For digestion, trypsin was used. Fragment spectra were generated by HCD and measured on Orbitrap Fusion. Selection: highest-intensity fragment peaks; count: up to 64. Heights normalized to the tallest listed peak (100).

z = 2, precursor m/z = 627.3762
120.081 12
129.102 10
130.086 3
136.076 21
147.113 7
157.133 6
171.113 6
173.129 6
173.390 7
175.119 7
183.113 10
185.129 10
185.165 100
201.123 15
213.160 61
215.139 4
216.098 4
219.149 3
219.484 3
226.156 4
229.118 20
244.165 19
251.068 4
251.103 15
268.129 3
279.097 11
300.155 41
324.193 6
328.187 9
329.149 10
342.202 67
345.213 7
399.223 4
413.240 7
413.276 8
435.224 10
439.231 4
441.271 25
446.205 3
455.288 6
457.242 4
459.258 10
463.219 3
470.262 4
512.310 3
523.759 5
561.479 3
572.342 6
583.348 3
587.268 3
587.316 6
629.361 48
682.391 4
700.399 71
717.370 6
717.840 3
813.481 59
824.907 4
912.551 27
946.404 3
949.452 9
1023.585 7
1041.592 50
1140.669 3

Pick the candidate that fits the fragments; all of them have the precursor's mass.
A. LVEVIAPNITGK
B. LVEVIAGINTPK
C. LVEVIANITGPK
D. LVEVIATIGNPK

(B)

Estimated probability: 0.99
Peak labels: y1-H2O at 129.10; y1-NH3 at 130.09; y1 at 147.11; internal IA-CO at 157.13; internal GI at 171.11; internal IA at 185.13; a2 at 185.17; internal VE-CO at 201.12; b2 at 213.16; internal NT at 216.10; y2-H2O at 226.16; internal VE at 229.12; y2 at 244.17; b3-H2O at 324.19; y3-NH3 at 328.19; b3 at 342.20; y3 at 345.21; internal EVIA at 413.24; a4 at 413.28; b4 at 441.27; y4 at 459.26; y5 at 572.34; y6 at 629.36; y7-H2O at 682.39; y7 at 700.40; y8 at 813.48; y9 at 912.55; y10-H2O at 1023.59; y10 at 1041.59; y11 at 1140.67